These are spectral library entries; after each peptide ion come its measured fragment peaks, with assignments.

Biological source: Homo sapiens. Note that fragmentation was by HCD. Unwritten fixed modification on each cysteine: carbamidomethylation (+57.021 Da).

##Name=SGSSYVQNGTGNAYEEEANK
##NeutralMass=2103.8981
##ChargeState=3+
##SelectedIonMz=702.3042
| m/z | Intensität | Zuordnung |
| :-: | :-: | :-: |
| 117.066 | 6 | a2 |
| 129.102 | 27 | y1-H2O |
| 130.086 | 7 | y1-NH3 |
| 136.076 | 99 | imm Y |
| 145.061 | 26 | b2 |
| 147.112 | 11 | y1 |
| 157.061 | 5 |  |
| 158.092 | 4 | internal NA-CO |
| 172.072 | 8 | internal NG |
| 175.119 | 8 |  |
| 186.088 | 5 | internal NA |
| 204.097 | 4 | a3 |
| 207.112 | 7 |  |
| 209.092 | 7 |  |
| 213.086 | 4 |  |
| 214.082 | 8 | b3-H2O |
| 223.107 | 6 | internal SY-CO |
| 226.081 | 6 |  |
| 226.118 | 15 |  |
| 228.135 | 15 | internal VQ |
| 232.093 | 18 | b3 |
| 235.145 | 6 | internal YV-CO |
| 241.082 | 7 | internal EE-H2O |
| 243.109 | 4 | internal QN |
| 251.103 | 8 | internal SY |
| 255.108 | 7 | internal NGT-H2O |
| 259.092 | 7 | internal EE |
| 261.156 | 30 | y2 |
| 263.138 | 4 | internal YV |
| 265.117 | 5 | internal YE-CO |
| 273.119 | 6 | internal NGT |
| 283.104 | 18 |  |
| 288.202 | 87 |  |
| 293.113 | 6 | internal YE |
| 301.115 | 19 | b4-H2O |
| 320.124 | 20 |  |
| 330.130 | 4 | internal EEA |
| 332.192 | 37 | y3 |
| 339.130 | 5 |  |
| 350.132 | 5 |  |
| 357.176 | 5 |  |
| 361.151 | 13 |  |
| 366.140 | 6 |  |
| 370.125 | 6 |  |
| 373.172 | 4 |  |
| 377.144 | 5 |  |
| 383.168 | 5 |  |
| 401.184 | 6 |  |
| 419.153 | 5 |  |
| 423.159 | 6 |  |
| 436.184 | 15 |  |
| 443.228 | 4 | y4-H2O |
| 446.166 | 24 |  |
| 454.192 | 8 | a5 |
| 458.203 | 4 |  |
| 461.179 | 4 |  |
| 461.237 | 22 | y4 |
| 464.177 | 35 | b5-H2O |
| 482.191 | 15 | b5 |
| 515.224 | 4 |  |
| 518.224 | 5 |  |
| 538.185 | 4 |  |
| 545.237 | 7 |  |
| 553.267 | 6 |  |
| 555.224 | 4 |  |
| 563.246 | 8 | b6-H2O |
| 572.262 | 19 | y5-H2O |
| 577.235 | 4 |  |
| 581.256 | 15 | b6 |
| 584.077 | 5 |  |
| 590.279 | 51 | y5 |
| 608.250 | 4 |  |
| 625.270 | 6 |  |
| 626.253 | 16 |  |
| 659.745 | 6 |  |
| 685.367 | 14 |  |
| 708.282 | 5 |  |
| 709.314 | 5 | b7 |
| 719.319 | 100 | y6 |
| 742.344 | 8 |  |
| 745.314 | 14 |  |
| 753.833 | 5 |  |
| 754.325 | 8 | y14-NH3(2+) |
| 755.315 | 4 |  |
| 763.330 | 6 |  |
| 837.004 | 4 |  |
| 865.372 | 6 |  |
| 882.382 | 82 | y7 |
| 892.841 | 4 |  |
| 953.419 | 31 | y8 |
| 963.397 | 5 |  |
| 1068.469 | 5 |  |
| 1107.458 | 6 | y10-NH3 |
| 1124.490 | 22 | y10 |
| 1209.522 | 5 |  |
| 1224.537 | 5 |  |
| 1319.005 | 4 |  |
| 1604.756 | 6 |  |
| 1713.453 | 6 |  |
| 2068.500 | 5 |  |
Probability: 99%

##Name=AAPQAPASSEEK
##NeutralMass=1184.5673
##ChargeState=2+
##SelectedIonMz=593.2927
| m/z | Intensität | Zuordnung |
| :-: | :-: | :-: |
| 129.066 | 2 |  |
| 129.102 | 12 | y1-H2O |
| 130.086 | 7 | y1-NH3 |
| 141.103 | 5 | internal AP-CO |
| 143.082 | 4 | b2 |
| 143.118 | 6 |  |
| 147.113 | 13 | y1 |
| 155.082 | 2 |  |
| 157.061 | 3 |  |
| 157.097 | 5 |  |
| 158.093 | 2 |  |
| 167.093 | 3 |  |
| 169.098 | 5 | internal AP |
| 172.109 | 2 | internal QA-CO |
| 175.119 | 7 |  |
| 185.092 | 4 |  |
| 198.124 | 17 | internal PQ-CO |
| 199.108 | 2 |  |
| 200.103 | 4 | internal QA |
| 204.135 | 2 |  |
| 218.150 | 7 |  |
| 226.119 | 75 | internal PQ |
| 232.141 | 2 |  |
| 234.124 | 2 |  |
| 240.135 | 4 | b3 |
| 243.145 | 3 |  |
| 249.099 | 2 |  |
| 253.094 | 3 |  |
| 256.129 | 5 | internal PAS |
| 258.145 | 7 | y2-H2O |
| 268.130 | 2 |  |
| 269.161 | 3 |  |
| 272.172 | 5 |  |
| 276.156 | 8 | y2 |
| 280.130 | 3 |  |
| 291.146 | 2 |  |
| 297.156 | 46 | internal APQ |
| 308.172 | 3 |  |
| 343.162 | 2 | internal PASS |
| 351.167 | 2 | b4-NH3 |
| 368.193 | 6 | b4 |
| 372.224 | 3 |  |
| 374.180 | 8 | y7(2+) |
| 387.187 | 3 | y3-H2O |
| 405.197 | 3 | y3 |
| 433.156 | 3 | internal SSEE |
| 439.230 | 3 | b5 |
| 446.225 | 2 |  |
| 454.193 | 5 |  |
| 464.723 | 5 | y9-H2O(2+) |
| 465.245 | 3 | internal PQAPA |
| 472.203 | 6 | internal PASSE |
| 485.235 | 2 |  |
| 492.230 | 8 | y4 |
| 495.255 | 2 |  |
| 502.287 | 3 |  |
| 513.741 | 12 | y10-NH3(2+) |
| 522.254 | 24 | y10(2+) |
| 525.230 | 2 |  |
| 529.310 | 15 |  |
| 543.243 | 4 |  |
| 561.251 | 3 | y5-H2O |
| 579.263 | 15 | y5 |
| 583.237 | 2 |  |
| 601.247 | 8 | internal PASSEE |
| 619.258 | 3 |  |
| 650.299 | 9 | y6 |
| 672.283 | 4 |  |
| 712.374 | 2 |  |
| 714.379 | 4 |  |
| 729.342 | 6 | y7-H2O |
| 747.353 | 100 | y7 |
| 800.380 | 7 | y8-H2O |
| 818.389 | 73 | y8 |
| 871.411 | 4 |  |
| 928.432 | 3 | y9-H2O |
| 929.422 | 19 | y9-NH3 |
| 944.432 | 3 |  |
| 946.449 | 15 | y9 |
| 969.476 | 10 |  |
| 1043.500 | 9 | y10 |
Probability: 99%